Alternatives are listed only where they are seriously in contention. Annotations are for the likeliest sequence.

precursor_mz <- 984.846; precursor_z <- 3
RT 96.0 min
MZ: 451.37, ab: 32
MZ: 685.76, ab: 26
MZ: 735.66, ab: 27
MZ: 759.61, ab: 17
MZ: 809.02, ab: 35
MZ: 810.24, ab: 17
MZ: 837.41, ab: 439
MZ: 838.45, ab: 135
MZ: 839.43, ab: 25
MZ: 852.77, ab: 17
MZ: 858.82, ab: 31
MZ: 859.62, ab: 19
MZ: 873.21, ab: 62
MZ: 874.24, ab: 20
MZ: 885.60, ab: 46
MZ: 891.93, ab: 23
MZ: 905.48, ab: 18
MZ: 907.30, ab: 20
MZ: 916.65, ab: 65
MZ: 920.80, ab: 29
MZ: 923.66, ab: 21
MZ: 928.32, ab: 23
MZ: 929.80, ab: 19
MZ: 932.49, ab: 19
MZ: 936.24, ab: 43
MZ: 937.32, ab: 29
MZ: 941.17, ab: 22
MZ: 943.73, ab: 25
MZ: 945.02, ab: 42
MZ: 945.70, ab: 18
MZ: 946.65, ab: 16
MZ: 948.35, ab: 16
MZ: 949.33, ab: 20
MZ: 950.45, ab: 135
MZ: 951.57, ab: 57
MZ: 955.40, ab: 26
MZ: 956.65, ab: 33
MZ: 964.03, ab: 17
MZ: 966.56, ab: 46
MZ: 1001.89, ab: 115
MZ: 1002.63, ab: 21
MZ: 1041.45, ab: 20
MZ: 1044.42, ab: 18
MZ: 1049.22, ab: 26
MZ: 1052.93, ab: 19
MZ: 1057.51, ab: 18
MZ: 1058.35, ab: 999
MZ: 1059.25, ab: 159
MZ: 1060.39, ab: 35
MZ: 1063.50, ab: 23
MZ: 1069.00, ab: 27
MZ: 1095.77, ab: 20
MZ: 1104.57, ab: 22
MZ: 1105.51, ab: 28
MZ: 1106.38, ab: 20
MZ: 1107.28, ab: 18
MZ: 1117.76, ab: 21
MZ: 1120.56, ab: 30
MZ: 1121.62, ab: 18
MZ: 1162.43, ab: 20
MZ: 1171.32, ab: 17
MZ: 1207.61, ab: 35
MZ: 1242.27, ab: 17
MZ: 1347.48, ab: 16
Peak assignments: 837.41 is y7, 950.45 is y8 +I, 1063.50 is y9 +I, 1120.56 is y10 +G, 955.40 is y17 2+, 943.73 is b6, 809.02 is b12 2+, 873.21 is b13 2+ +Q, 916.65 is b14 2+ +S, 945.02 is b15 2+ +G, 1001.89 is b16 2+ +I, 1058.35 is b17 2+ +I, 838.45 is y7 13C, 951.57 is y8 13C, 1121.62 is y10 13C
Putative peptide: [TMTpro]-HPFASVVAQEVFQSGIIPSDTDFR as its M+1 isotope
ID confidence: strong
Modifications: a TMTpro tag on the N-terminus | Calculated monoisotopic mass: 2950.5150 Da | Explained intensity: 63% | Bonds covered: 8 of 23 | Protein's organism: Homo sapiens

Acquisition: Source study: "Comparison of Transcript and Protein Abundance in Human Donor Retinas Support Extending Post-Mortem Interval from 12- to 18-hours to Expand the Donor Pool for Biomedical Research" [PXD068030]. Organism(s): Homo sapiens. Conditions of this sample: material: retina (macular punch inferior to fovea); mixed in multiplex: post-mortem interval 12 h and 18 h, 7 donors; fraction: high pH fraction 30% acetonitrile. Proteins were subjected to digestion with trypsin. Mass spectrometer Orbitrap Eclipse, fragmentation CID. Expect fragment mass errors of up to 0.5 m/z.